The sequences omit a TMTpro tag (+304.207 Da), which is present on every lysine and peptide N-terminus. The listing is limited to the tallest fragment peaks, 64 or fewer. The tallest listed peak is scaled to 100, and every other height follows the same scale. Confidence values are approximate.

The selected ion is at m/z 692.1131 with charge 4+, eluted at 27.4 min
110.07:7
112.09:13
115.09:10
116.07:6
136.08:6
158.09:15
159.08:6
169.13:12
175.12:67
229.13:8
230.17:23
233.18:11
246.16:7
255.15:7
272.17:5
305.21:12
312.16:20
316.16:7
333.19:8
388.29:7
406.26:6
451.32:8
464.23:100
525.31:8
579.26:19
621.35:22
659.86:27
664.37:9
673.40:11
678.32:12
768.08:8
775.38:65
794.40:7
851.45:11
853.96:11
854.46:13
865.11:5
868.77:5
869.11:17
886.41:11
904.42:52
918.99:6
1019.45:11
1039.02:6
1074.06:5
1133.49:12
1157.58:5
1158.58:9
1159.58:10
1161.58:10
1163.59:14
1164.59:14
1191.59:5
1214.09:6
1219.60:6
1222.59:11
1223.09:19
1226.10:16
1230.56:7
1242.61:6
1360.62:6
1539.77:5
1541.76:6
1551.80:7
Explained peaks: {"175.12": "y1", "246.16": "y2", "333.19": "y3", "464.23": "y4", "579.26": "y5", "678.32": "y6", "775.38": "y7", "904.42": "y8", "1019.45": "y9", "1133.49": "y10", "1360.62": "y12", "406.26": "b1", "621.35": "b12^3+", "664.37": "b13^3+", "768.08": "b16^3+", "158.09": "y1-NH3", "229.13": "y2-NH3", "316.16": "y3-NH3", "886.41": "y8-H2O", "673.40": "b4-NH3", "159.08": "int(SA)", "312.16": "int(PVD)", "112.09": "imm. R-NH3", "305.21": "tag ion"}
Top hit: TAGRPGKENINDEPVDMSAR
Confidence in the match: near certain, 99%
Chemical formula: C103[13C]14H195N31[15N]4O39S
Theoretical neutral mass: 2764.4423 Da
Precursor error: -6.9 ppm
Taxon: Homo sapiens
Precursor neutral mass: 2764.423 Da
Order not shown by the fragments: A2-E8, N9-I10

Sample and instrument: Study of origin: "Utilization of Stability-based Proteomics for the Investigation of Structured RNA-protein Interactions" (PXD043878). Taxonomy: Homo sapiens. Conditions of this sample: strain: LNCaP; material: nuclear lysate. The proteins underwent trypsin digestion. Run on Orbitrap Exploris 480, fragmented with HCD.